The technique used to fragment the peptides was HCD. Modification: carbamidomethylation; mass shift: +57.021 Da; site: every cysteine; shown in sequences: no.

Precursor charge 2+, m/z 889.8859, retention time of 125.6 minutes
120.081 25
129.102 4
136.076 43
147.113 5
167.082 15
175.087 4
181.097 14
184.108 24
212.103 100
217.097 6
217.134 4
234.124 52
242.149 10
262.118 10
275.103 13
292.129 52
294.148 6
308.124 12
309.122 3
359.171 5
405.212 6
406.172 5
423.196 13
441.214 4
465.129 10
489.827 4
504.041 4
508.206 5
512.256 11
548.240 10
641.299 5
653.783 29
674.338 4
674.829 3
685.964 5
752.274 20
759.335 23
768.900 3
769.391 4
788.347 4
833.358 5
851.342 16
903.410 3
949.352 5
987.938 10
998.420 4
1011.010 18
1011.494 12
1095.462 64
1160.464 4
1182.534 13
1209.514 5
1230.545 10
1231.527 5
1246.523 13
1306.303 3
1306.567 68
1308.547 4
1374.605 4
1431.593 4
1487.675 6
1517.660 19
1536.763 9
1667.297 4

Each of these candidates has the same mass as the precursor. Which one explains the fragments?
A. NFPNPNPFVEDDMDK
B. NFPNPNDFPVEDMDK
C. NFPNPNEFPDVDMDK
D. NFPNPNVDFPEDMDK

Option A, NFPNPNPFVEDDMDK. The matched b and y ions number 14 for A, 12 for B, 11 for C and 11 for D.

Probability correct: 99%
Fragment matches:
* 147.11 = y1+
* 508.21 = y4+
* 752.27 = y6+
* 851.34 = y7+
* 998.42 = y8+
* 1095.46 = y9+
* 548.24 = y9++
* 1209.51 = y10+
* 1306.57 = y11+
* 653.78 = y11++
* 759.34 = y13++
* 262.12 = b2+
* 359.17 = b3+
* 1517.66 = b13+
* 129.10 = y1-H2O+
* 234.12 = a2+
* 184.11 = int. PN-CO
* 212.10 = int. PN
* 423.20 = int. PNPN
* 120.08 = immonium F